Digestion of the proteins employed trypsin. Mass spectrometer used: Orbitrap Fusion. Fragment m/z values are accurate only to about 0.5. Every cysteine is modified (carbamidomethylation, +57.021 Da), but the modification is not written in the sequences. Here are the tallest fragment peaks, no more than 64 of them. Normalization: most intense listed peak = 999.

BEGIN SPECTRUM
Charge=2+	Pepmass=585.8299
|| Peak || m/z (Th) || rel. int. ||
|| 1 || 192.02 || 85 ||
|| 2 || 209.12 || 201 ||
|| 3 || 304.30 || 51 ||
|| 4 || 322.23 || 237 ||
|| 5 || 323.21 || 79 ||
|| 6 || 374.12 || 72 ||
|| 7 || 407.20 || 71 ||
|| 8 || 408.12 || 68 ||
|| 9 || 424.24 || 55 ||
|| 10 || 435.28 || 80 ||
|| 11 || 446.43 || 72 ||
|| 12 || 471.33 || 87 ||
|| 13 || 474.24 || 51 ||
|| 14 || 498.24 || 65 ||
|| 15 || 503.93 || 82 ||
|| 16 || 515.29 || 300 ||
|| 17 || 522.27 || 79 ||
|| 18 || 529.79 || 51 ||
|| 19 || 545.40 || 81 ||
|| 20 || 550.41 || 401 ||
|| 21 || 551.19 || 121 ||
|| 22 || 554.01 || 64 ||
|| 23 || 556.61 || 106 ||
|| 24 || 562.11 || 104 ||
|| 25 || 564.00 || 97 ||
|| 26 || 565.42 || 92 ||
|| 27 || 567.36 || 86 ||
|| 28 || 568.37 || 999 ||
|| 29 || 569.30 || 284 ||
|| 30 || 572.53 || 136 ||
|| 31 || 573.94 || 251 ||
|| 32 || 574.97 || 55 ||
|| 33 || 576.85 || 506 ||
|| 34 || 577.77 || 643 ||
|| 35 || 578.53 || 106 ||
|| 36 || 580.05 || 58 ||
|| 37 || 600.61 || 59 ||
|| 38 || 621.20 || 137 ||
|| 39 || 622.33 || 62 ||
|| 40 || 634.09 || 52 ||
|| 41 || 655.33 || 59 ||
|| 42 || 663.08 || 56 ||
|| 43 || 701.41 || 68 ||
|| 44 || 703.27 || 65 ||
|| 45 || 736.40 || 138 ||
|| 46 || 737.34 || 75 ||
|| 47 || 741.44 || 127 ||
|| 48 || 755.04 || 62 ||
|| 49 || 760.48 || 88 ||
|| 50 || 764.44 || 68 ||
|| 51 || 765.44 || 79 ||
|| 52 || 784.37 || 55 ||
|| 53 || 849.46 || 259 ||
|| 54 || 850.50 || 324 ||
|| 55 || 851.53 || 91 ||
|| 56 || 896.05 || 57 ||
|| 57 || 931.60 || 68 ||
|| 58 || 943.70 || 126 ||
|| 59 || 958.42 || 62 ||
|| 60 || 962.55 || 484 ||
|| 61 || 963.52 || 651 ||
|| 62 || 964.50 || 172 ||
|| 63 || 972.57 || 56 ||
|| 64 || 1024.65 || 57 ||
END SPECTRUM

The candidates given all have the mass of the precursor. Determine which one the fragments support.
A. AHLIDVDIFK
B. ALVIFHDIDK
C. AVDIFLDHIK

Which one? A, AHLIDVDIFK. Series b and y, matched ions: 12 for A, 2 for B and 2 for C.

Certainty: 99%
Ions assigned: {"522.27": "y4", "736.40": "y6", "849.46": "y7", "962.55": "y8", "209.12": "b2", "322.23": "b3", "435.28": "b4", "764.44": "b7", "1024.65": "b9", "304.30": "b3-H2O", "550.41": "y9^2 or b5", "576.85": "p-H2O^2", "577.77": "p-NH3^2", "737.34": "y6 M+1"}